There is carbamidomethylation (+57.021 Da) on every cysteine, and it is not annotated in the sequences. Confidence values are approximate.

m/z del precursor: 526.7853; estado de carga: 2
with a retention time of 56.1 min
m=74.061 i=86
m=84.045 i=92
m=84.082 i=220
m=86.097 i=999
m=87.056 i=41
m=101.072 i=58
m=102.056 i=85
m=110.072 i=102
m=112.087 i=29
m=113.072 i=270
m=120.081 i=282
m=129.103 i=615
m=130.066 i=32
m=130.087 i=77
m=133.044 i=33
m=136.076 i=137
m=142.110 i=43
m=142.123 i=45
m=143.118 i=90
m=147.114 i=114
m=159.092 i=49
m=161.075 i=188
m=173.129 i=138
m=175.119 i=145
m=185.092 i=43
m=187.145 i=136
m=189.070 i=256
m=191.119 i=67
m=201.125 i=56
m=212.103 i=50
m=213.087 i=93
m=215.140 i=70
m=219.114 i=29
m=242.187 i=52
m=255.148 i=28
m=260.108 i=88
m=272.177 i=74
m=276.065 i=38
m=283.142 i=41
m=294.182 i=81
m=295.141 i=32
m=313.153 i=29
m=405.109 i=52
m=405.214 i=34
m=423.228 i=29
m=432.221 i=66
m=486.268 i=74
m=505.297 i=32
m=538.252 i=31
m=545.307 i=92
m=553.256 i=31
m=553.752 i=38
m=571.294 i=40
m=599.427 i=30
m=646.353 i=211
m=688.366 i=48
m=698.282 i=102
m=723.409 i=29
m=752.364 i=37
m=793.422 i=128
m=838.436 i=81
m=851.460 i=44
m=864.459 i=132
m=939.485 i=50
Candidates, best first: {"ITDAFSSLAK": "high, 99%"}
Calculated mass: 1051.5550 Da | Matched intensity: 43% | Backbone bonds with an ion: 5 of 9 | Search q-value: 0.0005 | From protein: Vacuolar protein sorting-associated protein 33B (VPS33B, Q9H267) | Protein positions: 471-480 | Organism: Homo sapiens | Residues whose order the peaks leave open: A4-F5, S6-A9
Peak labels: 74.061: immonium T; 84.082: immonium K-NH3; 86.097: immonium L/I; 120.081: immonium F; 129.103: y1-H2O; 130.087: y1-NH3; 147.114: y1; 187.145: a2; 201.125: y2-NH3; 215.140: b2; 505.297: y5; 723.409: y7; 838.436: y8; 939.485: y9
Another precursor seems to contribute: GMAFTLQER [z=2] - 175.119: y1; 189.070: b2; 260.108: b3; 432.221: y3; 545.307: y4; 646.353: y5; 793.422: y6; 864.459: y7

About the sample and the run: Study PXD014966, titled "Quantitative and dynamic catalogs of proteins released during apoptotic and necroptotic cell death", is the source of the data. Organism: Homo sapiens. Recorded for this sample: time: 3 h; method: label-free. Protein cleavage by trypsin. For these spectra the fragmentation method was HCD.